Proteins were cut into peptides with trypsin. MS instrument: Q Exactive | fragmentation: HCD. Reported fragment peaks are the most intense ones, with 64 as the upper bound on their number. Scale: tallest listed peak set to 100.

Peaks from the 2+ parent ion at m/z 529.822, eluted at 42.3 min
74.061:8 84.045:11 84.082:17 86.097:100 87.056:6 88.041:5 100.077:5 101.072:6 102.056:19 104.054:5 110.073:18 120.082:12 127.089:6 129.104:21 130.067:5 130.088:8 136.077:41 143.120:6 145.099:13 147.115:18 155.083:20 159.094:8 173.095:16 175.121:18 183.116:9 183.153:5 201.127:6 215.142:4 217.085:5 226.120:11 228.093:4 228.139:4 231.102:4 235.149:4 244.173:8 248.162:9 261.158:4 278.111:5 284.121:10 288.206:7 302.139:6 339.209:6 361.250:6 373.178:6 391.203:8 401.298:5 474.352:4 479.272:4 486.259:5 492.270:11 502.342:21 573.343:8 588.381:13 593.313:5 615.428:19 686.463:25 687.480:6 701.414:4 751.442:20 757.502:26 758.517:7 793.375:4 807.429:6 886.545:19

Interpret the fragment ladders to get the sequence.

The precursor at m/z 529.822, charge 2+, has a neutral mass of 1057.629 Da.

y series, C-terminal end first, starting from the mass of water plus a proton (19.018):
y1 175.121: +156.103 = R
y2 288.206: +113.085 = L/I
y3 401.298: +113.092 = L/I
y4 502.342: +101.044 = T
y5 615.428: +113.086 = L/I
y6 686.463: +71.035 = A
y7 757.502: +71.039 = A
y8 886.545: +129.043 = E
Delta mass, final y ion to intact peptide (MH+): 172.09 = possibly A + T

Series: b; read from: N-terminus; start: a proton (1.007):
b2 173.095: +172.088 = possibly A + T
b3 302.139: +129.044 = E
b4 373.178: +71.039 = A

That gives {172.088}EAALTLLR; these steps do not settle the rest. L = Leu or Ile.

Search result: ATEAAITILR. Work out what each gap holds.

Gap 172.088 -> AT (172.085)
The whole peptide comes to 1057.613 Da, against 1057.629 measured.

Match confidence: high
What each peak is: 74.061 -> T immonium, 84.045 -> E-H2O immonium, 86.097 -> L/I immonium, 102.056 -> E immonium, 145.099 -> a2, 155.083 -> b2-H2O, 173.095 -> b2, 175.121 -> y1, 215.142 -> internal IT, 231.102 -> internal TE, 288.206 -> y2, 302.139 -> b3, 373.178 -> b4, 401.298 -> y3, 502.342 -> y4, 615.428 -> y5, 686.463 -> y6, 757.502 -> y7, 886.545 -> y8